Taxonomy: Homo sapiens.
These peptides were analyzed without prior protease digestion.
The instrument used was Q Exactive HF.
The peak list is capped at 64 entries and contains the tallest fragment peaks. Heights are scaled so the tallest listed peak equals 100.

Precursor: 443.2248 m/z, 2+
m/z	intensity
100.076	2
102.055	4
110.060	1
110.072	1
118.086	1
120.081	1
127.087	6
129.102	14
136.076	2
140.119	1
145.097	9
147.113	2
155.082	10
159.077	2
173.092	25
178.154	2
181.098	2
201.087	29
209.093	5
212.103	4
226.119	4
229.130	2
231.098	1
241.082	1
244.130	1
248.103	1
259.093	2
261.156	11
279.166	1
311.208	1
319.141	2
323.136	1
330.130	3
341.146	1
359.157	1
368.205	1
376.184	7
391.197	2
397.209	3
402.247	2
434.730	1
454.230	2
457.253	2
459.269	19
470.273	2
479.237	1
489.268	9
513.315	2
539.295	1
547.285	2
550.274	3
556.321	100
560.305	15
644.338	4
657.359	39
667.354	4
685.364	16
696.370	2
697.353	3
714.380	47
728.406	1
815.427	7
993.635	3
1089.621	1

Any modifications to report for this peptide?
No, none.

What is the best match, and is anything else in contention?
#1 AEEPGGRAV (confidence 99%)

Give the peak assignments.
118.086 = y_1, 402.247 = y_4, 459.269 = y_5, 556.321 = y_6, 685.364 = y_7, 201.087 = b_2, 330.130 = b_3, 100.076 = y_1-H2O, 539.295 = y_6-NH3, 667.354 = y_7-H2O, 173.092 = a_2, 127.087 = int PG-CO, 155.082 = int PG, 212.103 = int PGG, 231.098 = int EE-CO, 241.082 = int EE-H2O, 259.093 = int EE, 341.146 = int EPGG, 368.205 = int PGGR, 102.055 = immonium E
Probably mixed in: ATGPALDNK [z=2] - 147.113 = y_1, 261.156 = y_2, 376.184 = y_3, 489.268 = y_4, 560.305 = y_5, 657.359 = y_6, 714.380 = y_7, 815.427 = y_8